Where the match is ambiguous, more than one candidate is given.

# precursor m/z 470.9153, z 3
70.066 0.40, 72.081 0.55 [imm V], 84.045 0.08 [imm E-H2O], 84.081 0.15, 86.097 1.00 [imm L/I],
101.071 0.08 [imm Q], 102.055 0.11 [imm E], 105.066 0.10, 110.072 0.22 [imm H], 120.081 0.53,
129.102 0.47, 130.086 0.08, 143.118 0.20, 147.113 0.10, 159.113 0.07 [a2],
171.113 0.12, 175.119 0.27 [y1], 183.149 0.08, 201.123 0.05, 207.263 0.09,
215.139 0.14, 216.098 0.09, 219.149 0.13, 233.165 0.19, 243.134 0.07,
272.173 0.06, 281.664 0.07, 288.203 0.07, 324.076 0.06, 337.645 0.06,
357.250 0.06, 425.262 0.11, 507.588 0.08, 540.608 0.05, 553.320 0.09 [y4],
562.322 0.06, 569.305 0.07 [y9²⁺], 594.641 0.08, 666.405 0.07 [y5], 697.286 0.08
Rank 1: VSSEENVLHIQR (confidence 0.90)
Modified residues: none; Elemental formula: C59H99N19O21; Calculated monoisotopic mass: 1409.7263 Da; Error: -1.6 ppm; Cleavages seen: 4 of 11; Order taken from the database: V1-S3, E4-V7, H9-Q11

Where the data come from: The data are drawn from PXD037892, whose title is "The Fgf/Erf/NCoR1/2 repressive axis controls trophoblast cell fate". Organism(s): Mus musculus. Sample conditions: strain: TSGFP trophoblast stem cell line; material: trophoblast stem cells; genotype: Tbl1x-3xFlag overexpression; treatment: PD0325901; dose: 3 µM; extract: anti-FLAG co-immunoprecipitation of nuclear extract, on-bead digest; method: Q Exactive HF. The digest was prepared with trypsin. Fragmentation was done with HCD.